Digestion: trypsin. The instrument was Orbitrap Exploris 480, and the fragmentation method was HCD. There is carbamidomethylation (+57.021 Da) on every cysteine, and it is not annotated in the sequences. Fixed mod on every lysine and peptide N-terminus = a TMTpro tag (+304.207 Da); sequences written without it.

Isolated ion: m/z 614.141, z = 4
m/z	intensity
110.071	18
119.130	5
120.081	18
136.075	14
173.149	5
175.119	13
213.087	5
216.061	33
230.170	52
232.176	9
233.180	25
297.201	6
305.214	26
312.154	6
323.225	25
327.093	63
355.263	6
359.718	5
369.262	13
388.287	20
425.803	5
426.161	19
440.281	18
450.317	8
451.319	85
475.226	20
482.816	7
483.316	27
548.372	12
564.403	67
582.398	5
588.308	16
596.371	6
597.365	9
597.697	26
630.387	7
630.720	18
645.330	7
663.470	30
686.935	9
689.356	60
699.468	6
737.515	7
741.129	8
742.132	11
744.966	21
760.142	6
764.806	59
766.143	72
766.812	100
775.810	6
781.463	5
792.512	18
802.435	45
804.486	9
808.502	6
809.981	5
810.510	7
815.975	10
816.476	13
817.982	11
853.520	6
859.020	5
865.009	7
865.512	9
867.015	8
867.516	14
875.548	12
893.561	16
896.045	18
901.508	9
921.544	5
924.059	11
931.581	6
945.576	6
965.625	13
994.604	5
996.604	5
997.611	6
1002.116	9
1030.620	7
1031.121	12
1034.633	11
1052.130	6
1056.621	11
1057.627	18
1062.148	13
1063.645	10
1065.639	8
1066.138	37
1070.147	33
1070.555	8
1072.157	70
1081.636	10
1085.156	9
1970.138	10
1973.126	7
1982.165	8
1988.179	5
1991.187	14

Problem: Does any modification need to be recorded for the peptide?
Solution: No modification to report.

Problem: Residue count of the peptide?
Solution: The peptide has 10 residues.

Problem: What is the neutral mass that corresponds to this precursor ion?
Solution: M = (m/z − 1.00728) × 4 = 2452.535 Da.

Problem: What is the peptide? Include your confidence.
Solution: KIDKYTEVLK
Confidence: confident, 99%

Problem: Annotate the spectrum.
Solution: 136.08: Y immonium, 305.21: intact tag, 369.26: b1²⁺, 425.80: b2²⁺, 451.32: y1, 483.32: b3²⁺, 564.40: y2, 597.70: b7³⁺, 630.72: b8³⁺, 663.47: y3, 699.47: b4²⁺, 737.52: b1, 744.97: y7²⁺, 792.51: y4, 859.02: y9²⁺, 875.55: y5-H2O, 893.56: y5, 896.05: b7²⁺, 945.58: b8²⁺, 965.63: b3, 1002.12: b9²⁺, 1056.62: y6